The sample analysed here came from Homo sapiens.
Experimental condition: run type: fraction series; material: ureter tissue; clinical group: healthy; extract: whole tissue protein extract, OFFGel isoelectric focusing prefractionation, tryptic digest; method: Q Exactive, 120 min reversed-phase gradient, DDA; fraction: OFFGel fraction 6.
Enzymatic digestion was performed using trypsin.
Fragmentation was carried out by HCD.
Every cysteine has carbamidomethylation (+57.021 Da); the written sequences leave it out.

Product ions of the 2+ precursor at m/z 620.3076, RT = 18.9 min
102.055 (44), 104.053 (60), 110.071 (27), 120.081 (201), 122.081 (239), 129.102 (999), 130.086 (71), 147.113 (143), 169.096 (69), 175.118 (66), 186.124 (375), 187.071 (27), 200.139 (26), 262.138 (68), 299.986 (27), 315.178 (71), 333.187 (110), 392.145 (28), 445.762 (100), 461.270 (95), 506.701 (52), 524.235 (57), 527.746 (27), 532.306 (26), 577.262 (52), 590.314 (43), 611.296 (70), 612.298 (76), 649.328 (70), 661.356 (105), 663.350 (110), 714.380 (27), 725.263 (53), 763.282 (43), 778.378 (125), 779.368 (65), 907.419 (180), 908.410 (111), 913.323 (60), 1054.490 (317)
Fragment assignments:
102.055: imm(E)
104.053: imm(M)
120.081: imm(F)
129.102: y1-H2O
130.086: y1-NH3
147.113: y1
169.096: b2-NH3
186.124: b2
187.071: AD internal
200.139: AK internal
262.138: y2
315.178: b3-H2O
333.187: b3
392.145: FED internal
461.270: y4
527.746: y9(2+)
532.306: y5
577.262: b5
611.296: precursor-H2O(2+)
663.350: y6
778.378: y7
907.419: b8
1054.490: y9
Likeliest peptide: GKFEDMAKADK - very strong
Calculated mass: 1238.5965 Da | Matched intensity: 73% | Precursor neutral mass: 1238.601 Da